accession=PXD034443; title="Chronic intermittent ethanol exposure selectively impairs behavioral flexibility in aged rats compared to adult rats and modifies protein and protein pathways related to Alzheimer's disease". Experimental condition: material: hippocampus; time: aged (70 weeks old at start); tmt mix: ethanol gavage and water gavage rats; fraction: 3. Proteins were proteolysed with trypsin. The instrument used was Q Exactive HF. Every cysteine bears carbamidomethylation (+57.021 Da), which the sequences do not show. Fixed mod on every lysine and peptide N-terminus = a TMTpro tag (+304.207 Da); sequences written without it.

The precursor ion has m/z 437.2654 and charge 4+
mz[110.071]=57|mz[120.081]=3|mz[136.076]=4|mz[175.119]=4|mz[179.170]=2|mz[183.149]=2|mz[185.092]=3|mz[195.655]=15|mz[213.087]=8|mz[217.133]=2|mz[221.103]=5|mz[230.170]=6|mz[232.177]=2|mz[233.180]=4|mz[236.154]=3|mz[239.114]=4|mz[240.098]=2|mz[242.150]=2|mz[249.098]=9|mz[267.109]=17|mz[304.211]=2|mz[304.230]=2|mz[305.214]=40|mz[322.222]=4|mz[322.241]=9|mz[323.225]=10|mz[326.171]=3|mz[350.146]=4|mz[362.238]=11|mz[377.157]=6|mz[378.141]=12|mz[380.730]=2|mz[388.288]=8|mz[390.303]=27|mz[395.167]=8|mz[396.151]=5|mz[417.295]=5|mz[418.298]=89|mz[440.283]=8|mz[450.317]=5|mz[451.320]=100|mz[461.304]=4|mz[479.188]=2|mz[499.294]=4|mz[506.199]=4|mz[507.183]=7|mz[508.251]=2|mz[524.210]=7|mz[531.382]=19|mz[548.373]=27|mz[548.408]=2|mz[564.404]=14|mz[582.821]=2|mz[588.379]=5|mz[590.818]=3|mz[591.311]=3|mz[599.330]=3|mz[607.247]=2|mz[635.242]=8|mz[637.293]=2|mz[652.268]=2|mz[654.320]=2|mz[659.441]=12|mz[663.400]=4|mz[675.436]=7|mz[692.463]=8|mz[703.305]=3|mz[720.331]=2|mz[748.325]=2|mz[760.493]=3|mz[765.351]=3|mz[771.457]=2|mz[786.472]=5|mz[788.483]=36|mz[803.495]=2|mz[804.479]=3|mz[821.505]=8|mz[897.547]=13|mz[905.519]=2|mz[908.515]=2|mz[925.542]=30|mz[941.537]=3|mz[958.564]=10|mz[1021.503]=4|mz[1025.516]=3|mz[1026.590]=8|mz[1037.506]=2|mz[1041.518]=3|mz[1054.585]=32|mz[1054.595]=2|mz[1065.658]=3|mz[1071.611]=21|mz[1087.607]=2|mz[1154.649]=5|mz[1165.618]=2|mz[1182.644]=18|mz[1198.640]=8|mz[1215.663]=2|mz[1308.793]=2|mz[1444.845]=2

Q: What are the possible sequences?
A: ILQEHEQIK
Confidence: firm, 99%

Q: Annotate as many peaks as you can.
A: 110.07 [imm(H)]; 239.11 [int EH-CO]; 242.15 [int LQ]; 249.10 [int EH-H2O]; 267.11 [int EH]; 305.21 [tag ion]; 377.16 [int QEH-H2O]; 378.14 [int EHE-H2O]; 390.30 [a1]; 395.17 [int QEH]; 396.15 [int EHE]; 418.30 [b1]; 451.32 [y1]; 508.25 [int LQEH]; 524.21 [int QEHE]; 531.38 [b2]; 564.40 [y2]; 582.82 [b7-H2O++]; 599.33 [y7-H2O++]; 659.44 [b3]; 675.44 [y3-NH3]; 692.46 [y3]; 760.49 [a4]; 771.46 [b4-NH3]; 788.48 [b4]; 803.50 [y4-H2O]; 804.48 [y4-NH3]; 821.51 [y4]; 897.55 [a5]; 908.52 [b5-NH3]; 925.54 [b5]; 941.54 [y5-NH3]; 958.56 [y5]; 1026.59 [a6]; 1054.59 [b6]; 1087.61 [y6]; 1154.65 [a7]; 1165.62 [b7-NH3]; 1182.64 [b7]; 1198.64 [y7-NH3]; 1215.66 [y7]

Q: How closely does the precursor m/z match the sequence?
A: Against the calculated m/z of 437.2656, the error is -0.4 ppm.

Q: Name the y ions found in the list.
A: y1, y2, y3, y4, y5, y6 and y7.